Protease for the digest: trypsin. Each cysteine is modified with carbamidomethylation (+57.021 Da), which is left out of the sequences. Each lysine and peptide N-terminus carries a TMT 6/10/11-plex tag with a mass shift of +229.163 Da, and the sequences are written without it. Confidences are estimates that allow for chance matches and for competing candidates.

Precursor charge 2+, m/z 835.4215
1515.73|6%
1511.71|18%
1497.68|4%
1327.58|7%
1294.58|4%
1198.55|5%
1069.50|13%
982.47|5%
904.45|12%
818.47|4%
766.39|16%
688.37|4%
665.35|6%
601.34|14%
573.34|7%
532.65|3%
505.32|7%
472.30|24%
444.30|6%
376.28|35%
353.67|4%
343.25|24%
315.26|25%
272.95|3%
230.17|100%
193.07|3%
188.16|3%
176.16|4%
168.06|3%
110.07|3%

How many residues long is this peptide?
Residue count: 10.

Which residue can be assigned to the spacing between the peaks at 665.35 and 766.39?
Spacing 101.04 -> threonine (T), residue mass 101.05.

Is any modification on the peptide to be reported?
No reportable modification.

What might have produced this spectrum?
1. IEESSETCEK - 0.99

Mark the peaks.
376.28 y1, 505.32 y2, 665.35 y3, 766.39 y4, 982.47 y6, 1069.50 y7, 1198.55 y8, 1327.58 y9, 343.25 b1, 472.30 b2, 601.34 b3, 688.37 b4, 904.45 b6, 1294.58 b9, 315.26 a1, 444.30 a2, 573.34 a3, 230.17 intact tag

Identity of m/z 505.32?
That's y2 at m/z 505.32, in other words the last 2 residues (EK), charge 1+.